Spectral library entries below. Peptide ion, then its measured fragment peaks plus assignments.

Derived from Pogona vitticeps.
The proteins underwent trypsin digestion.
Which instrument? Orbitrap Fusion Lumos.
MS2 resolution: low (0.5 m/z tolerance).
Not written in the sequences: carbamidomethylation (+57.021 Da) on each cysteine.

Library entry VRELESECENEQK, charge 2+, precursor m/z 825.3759
peak(258.11, 185) y_2-NH3
peak(275.27, 176) y_2
peak(518.28, 161) y_4
peak(623.93, 152) b_10(2+)
peak(627.42, 321) b_5
peak(637.11, 174)
peak(665.01, 160)
peak(674.07, 148)
peak(679.53, 199)
peak(683.20, 207)
peak(688.48, 251) b_11(2+)
peak(695.56, 152)
peak(713.53, 182)
peak(734.53, 155)
peak(739.79, 258)
peak(743.66, 209)
peak(752.51, 168) b_12(2+)
peak(760.44, 164)
peak(770.49, 156)
peak(776.10, 251) y_12(2+)
peak(789.16, 163)
peak(793.16, 198)
peak(802.95, 152)
peak(807.55, 319) y_6
peak(816.31, 500) precursor-H2O(2+)
peak(817.03, 1000)
peak(820.24, 147)
peak(843.42, 304) b_7
peak(906.21, 177)
peak(1003.46, 264) b_8
peak(1023.45, 424) y_8
peak(1104.45, 159)
peak(1108.36, 213)
peak(1132.52, 542) b_9
peak(1145.32, 207)
peak(1246.56, 408) b_10
peak(1347.73, 268)
peak(1375.58, 998) b_11
peak(1503.60, 480) b_12
peak(1521.67, 152)
How sure: 99%

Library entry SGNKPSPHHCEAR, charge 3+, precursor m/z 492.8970
peak(226.12, 145)
peak(246.21, 106) y_2
peak(336.71, 269) y_5(2+)
peak(403.15, 101) b_8(2+)
peak(405.25, 168) y_6(2+)
peak(420.79, 112)
peak(422.08, 98)
peak(428.44, 95)
peak(434.98, 205)
peak(440.67, 96)
peak(443.19, 110)
peak(445.02, 187)
peak(453.81, 524) y_7(2+)
peak(457.36, 249)
peak(459.59, 221)
peak(460.71, 143)
peak(463.87, 200)
peak(468.03, 141)
peak(471.86, 173) b_9(2+)
peak(474.78, 338)
peak(475.43, 112)
peak(481.26, 190)
peak(483.54, 324)
peak(486.63, 1000)
peak(487.33, 300)
peak(497.37, 117) y_8(2+)
peak(502.40, 183)
peak(535.26, 235) y_4
peak(536.61, 206)
peak(545.93, 900) y_9(2+)
peak(559.50, 107)
peak(571.42, 112) b_6
peak(609.86, 167) y_10(2+)
peak(616.44, 132) b_11(2+)
peak(624.43, 258)
peak(646.46, 98)
peak(672.35, 316) y_5
peak(757.56, 105)
peak(805.43, 164) b_8
peak(906.49, 102) y_7
How sure: 99%

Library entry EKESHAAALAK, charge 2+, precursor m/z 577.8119
peak(221.06, 159)
peak(239.03, 77)
peak(240.15, 57)
peak(281.03, 58)
peak(285.00, 93)
peak(299.03, 124)
peak(355.08, 1000)
peak(356.02, 136)
peak(415.14, 116)
peak(419.01, 84)
peak(449.41, 54) y_9(2+)
peak(473.39, 45) y_5
peak(507.53, 72)
peak(513.19, 95) y_10(2+)
peak(517.15, 54)
peak(519.16, 143)
peak(519.97, 93)
peak(523.03, 58)
peak(525.13, 46)
peak(528.50, 404)
peak(535.80, 54)
peak(537.76, 57)
peak(538.99, 84)
peak(541.13, 45)
peak(545.14, 113)
peak(555.41, 62)
peak(557.69, 67)
peak(559.95, 91)
peak(563.32, 48)
peak(565.45, 47)
peak(568.98, 622) precursor-H2O(2+)
peak(571.55, 245)
peak(593.35, 50) b_5-H2O
peak(680.81, 110)
peak(736.78, 51)
peak(768.53, 88) y_8
peak(778.16, 61)
peak(897.52, 131) y_9
peak(937.47, 55) b_9
peak(1008.59, 54)
How sure: 99%